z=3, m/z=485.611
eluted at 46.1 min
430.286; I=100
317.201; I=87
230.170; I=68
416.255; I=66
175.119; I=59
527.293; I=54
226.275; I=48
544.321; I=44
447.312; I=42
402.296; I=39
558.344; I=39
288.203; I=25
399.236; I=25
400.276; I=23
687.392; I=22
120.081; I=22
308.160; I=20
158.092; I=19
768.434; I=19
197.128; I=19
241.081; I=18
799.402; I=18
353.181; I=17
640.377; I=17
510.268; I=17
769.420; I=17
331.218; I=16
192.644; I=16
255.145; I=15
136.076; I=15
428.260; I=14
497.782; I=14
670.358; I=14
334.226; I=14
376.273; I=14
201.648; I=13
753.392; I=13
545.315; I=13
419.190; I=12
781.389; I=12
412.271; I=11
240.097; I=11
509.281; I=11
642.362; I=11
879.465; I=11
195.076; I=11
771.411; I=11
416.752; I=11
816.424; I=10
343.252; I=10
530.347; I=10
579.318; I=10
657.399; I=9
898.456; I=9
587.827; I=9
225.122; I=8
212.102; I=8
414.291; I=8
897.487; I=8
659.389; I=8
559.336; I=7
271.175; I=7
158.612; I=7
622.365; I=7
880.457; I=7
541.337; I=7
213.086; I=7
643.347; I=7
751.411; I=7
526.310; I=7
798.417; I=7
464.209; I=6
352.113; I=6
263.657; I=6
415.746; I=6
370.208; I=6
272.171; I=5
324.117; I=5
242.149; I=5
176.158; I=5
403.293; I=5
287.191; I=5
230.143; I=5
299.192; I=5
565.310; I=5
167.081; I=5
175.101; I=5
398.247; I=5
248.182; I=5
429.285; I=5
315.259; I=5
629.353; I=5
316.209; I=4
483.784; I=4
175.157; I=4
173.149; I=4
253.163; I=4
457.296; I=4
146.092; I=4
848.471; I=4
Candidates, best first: {"[TMT6plex]-SIQEE[Dehydrated]LQQLR": "90%"}
Mods: a TMT 6/10/11-plex tag on the N-terminus and dehydration on E5
Calculated mass: 1453.8092 Da
Intensity explained: 57%
Cleavages seen: 9 of 9
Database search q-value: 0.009
Organism: Homo sapiens
Observed mass: 1453.811 Da
Order not fixed by the main ion series: none
Assignments:
175.12 → y1+
288.20 → y2+
416.26 → y3+
544.32 → y4+
657.40 → y5+
768.43 → y6+
897.49 → y7+
317.20 → b1+
430.29 → b2+
558.34 → b3+
687.39 → b4+
798.42 → b5+
158.09 → y1-NH3+
271.18 → y2-NH3+
398.25 → y3-H2O+
399.24 → y3-NH3+
526.31 → y4-H2O+
527.29 → y4-NH3+
640.38 → y5-NH3+
751.41 → y6-NH3+
879.47 → y7-H2O+
880.46 → y7-NH3+
412.27 → b2-H2O+
670.36 → b4-NH3+
781.39 → b5-NH3+
402.30 → a2+
530.35 → a3+
659.39 → a4+
197.13 → internal E[Dehydrated]L-CO
213.09 → internal EE[Dehydrated]-CO
225.12 → internal E[Dehydrated]L
241.08 → internal EE[Dehydrated]
242.15 → internal IQ
353.18 → internal E[Dehydrated]LQ
370.21 → internal LQQ
230.17 → whole tag

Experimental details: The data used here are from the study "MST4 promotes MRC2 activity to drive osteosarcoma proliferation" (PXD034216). Species: Homo sapiens. Recorded for this sample: strain: SaOS-2; material: osteosarcoma cells; tmt mix: MST4 overexpression and empty vector control, three replicates each. The sample was digested using trypsin. Run on Orbitrap Fusion, fragmented with HCD.